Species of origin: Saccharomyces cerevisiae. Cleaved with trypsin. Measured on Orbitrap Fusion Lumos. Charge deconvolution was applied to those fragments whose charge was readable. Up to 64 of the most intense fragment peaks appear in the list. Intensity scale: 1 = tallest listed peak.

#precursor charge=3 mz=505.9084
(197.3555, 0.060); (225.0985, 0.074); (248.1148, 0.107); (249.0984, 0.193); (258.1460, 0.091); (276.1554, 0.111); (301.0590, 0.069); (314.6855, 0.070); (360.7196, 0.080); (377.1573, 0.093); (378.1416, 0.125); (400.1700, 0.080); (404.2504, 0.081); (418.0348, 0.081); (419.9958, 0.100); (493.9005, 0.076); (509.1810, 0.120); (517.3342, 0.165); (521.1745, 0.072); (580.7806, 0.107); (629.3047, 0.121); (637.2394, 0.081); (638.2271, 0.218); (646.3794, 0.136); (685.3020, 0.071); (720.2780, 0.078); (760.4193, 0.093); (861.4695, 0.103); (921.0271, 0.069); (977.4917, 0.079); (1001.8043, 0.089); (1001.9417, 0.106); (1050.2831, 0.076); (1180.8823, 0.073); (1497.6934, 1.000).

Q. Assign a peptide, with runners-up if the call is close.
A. QHEMETNELKEK
Confidence: 99%
Other possibilities: -

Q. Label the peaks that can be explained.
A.
* 248.1148 = b2-18
* 249.0984 = b2-17
* 258.1460 = y2-18
* 276.1554 = y2
* 314.6855 = y5-18(2+)
* 377.1573 = b3-18
* 378.1416 = b3-17
* 404.2504 = y3
* 509.1810 = b4-17
* 517.3342 = y4
* 637.2394 = b5-18
* 638.2271 = b5-17
* 646.3794 = y5
* 685.3020 = b11(2+)
* 760.4193 = y6
* 861.4695 = y7